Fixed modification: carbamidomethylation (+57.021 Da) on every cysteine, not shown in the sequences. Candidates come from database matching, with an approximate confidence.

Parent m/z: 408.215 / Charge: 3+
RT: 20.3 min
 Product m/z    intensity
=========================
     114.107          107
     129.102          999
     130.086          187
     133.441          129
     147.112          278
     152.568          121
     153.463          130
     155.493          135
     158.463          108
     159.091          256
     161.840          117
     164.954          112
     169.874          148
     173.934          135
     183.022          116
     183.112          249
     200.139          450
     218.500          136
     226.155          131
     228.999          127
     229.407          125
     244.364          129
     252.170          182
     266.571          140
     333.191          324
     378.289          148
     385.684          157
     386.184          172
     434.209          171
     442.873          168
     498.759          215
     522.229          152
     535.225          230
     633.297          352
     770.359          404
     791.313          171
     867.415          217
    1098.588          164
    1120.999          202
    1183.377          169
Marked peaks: y1 at 147.112 | y2 at 333.191 | y5 at 633.297 | y6 at 770.359 | y6(2+) at 385.684 | y7 at 867.415 | y7(2+) at 434.209 | y1-H2O at 129.102 | y1-NH3 at 130.086 | a2 at 200.139 | internal PHGNE at 535.225 | imm W at 159.091
Putative IDs:
1. NIKPHGNEWK (99%)
Mods: none; Molecular formula: C55H83N17O15; Theoretical neutral mass: 1221.6255 Da; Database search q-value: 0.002; From protein: SprT-like domain-containing protein (Fjoh_0451, A5FMT6); Protein positions: 82-91; Species: Flavobacterium johnsoniae; Neutral mass: 1221.623 Da; Order not fixed by the main ion series: N1-K3, G6-E8

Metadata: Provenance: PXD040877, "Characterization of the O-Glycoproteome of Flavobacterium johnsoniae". The sample originates from Flavobacterium johnsoniae UW101. Experimental condition: strain: UW101; extract: SDS-PAGE gel bands, trypsin digest. Digestion of the proteins employed trypsin. Analysis was carried out on Orbitrap Fusion Lumos.